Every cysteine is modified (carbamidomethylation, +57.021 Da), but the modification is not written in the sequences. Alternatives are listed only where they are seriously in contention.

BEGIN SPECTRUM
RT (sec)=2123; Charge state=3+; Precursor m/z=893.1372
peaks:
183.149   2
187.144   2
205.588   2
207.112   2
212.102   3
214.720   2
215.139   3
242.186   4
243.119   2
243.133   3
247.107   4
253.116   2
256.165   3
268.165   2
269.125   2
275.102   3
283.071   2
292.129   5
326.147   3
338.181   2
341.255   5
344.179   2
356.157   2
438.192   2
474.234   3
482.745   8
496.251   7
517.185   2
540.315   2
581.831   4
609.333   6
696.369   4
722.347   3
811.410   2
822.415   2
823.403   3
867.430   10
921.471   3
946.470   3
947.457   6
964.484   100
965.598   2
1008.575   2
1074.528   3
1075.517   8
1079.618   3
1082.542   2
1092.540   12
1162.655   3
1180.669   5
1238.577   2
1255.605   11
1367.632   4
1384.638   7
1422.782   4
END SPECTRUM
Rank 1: IKVPNNTLGAATIEYQPGNSIGTYR
Conf.: 0.99
Modifications: none; Formula: C118H189N33O38; Theoretical neutral mass: 2676.3871 Da; Precursor error: +1.0 ppm; Intensity explained: 86%; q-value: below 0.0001; From protein: YD repeat protein (Fjoh_0606, A5FMC0); Taxon: Flavobacterium johnsoniae; Neutral mass: 2676.390 Da
Peaks accounted for: 187.14 -> internal TL-CO; 212.10 -> internal PN; 215.14 -> internal TL; 242.19 -> b2; 243.13 -> internal IE; 268.17 -> b5-NH3^2; 269.13 -> internal PGN; 292.13 -> internal YQ; 326.15 -> internal PNN; 338.18 -> y2; 341.26 -> b3; 344.18 -> internal TIE; 356.16 -> internal PGNS; 474.23 -> y9-NH3^2; 482.75 -> y9^2; 496.25 -> y4; 540.32 -> b11^2; 581.83 -> b12-H2O^2; 609.33 -> y5; 696.37 -> y6; 867.43 -> y8; 946.47 -> y9-H2O; 947.46 -> y9-NH3; 964.48 -> y9; 1008.58 -> b10; 1074.53 -> y10-H2O; 1075.52 -> y10-NH3; 1079.62 -> b11; 1092.54 -> y10; 1162.66 -> b12-H2O; 1180.67 -> b12; 1238.58 -> y11-NH3; 1255.61 -> y11; 1367.63 -> y12-NH3; 1384.64 -> y12; 1422.78 -> b14

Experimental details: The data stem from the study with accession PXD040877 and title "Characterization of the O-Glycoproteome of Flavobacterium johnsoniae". The sample material stems from Flavobacterium johnsoniae UW101. Sample details: strain: UW101; extract: SDS-PAGE gel bands, trypsin digest. The digestion used trypsin. MS instrument: Orbitrap Fusion Lumos.